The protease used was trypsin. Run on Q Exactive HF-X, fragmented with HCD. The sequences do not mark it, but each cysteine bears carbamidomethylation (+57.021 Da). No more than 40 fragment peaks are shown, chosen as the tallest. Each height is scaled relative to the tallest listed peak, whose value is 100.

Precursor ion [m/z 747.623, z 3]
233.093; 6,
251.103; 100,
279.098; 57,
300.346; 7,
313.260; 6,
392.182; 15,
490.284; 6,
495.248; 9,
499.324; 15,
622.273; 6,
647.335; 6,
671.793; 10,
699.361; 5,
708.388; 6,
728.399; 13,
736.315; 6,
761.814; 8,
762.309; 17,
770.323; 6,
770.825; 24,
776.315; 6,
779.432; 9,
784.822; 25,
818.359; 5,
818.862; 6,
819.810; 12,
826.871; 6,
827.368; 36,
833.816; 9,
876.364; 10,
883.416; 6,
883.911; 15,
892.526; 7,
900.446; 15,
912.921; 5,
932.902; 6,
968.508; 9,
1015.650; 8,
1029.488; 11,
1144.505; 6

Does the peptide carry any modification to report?
Yes, it carries phosphorylation on S5, phosphorylation on S7, a heavy SILAC label on R17 and a SILAC label on K18.

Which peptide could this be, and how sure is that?
* DYLLS(+79.97)ES(+79.97)EDEGDNDGER(+6.02)K(+4.03) (0.99)

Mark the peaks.
251.10 is a2; 279.10 is b2; 499.32 is y4; 900.45 is y8; 392.18 is b3; 728.40 is y6; 819.81 is y14-H3PO4++; 1029.49 is y9; 876.36 is y15-H3PO4++; 671.79 is y12-H3PO4++; 932.90 is y16-H3PO4++; 313.26 is y2; 736.32 is y13-H3PO4++; 883.42 is y8-NH3; 1144.51 is y10